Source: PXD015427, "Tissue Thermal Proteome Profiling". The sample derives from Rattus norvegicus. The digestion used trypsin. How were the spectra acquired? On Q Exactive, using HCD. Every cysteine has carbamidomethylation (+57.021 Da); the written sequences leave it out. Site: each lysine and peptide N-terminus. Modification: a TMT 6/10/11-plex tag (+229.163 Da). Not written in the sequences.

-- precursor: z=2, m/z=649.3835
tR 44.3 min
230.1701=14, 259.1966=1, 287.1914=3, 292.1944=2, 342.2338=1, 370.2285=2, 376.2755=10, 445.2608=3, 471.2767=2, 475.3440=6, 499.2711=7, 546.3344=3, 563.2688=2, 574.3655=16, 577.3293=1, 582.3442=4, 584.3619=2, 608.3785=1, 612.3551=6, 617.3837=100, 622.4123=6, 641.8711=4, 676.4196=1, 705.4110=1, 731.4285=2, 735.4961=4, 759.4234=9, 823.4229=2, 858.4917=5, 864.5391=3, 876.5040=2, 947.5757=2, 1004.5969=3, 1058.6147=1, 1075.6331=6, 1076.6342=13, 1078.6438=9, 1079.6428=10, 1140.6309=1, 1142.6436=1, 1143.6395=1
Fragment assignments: {"617.3837": "p-CH4SO^2", "230.1701": "cleaved tag", "376.2755": "y1", "759.4234": "b5-CH4SO", "499.2711": "b3-CH4SO", "612.3551": "b4-CH4SO", "622.4123": "y3", "475.3440": "y2", "858.4917": "b6-CH4SO", "735.4961": "y4", "287.1914": "b1", "864.5391": "y5", "370.2285": "b2-CH4SO", "947.5757": "y6-CH4SO", "823.4229": "b5", "563.2688": "b3", "259.1966": "a1"}
Interpretation: GM[Oxidation]ELFVK
Confidence: 90%
Calculated monoisotopic mass: 1296.7517 Da | Precursor mass error: +0.5 ppm | Matched intensity: 66% | Measured neutral mass: 1296.752 Da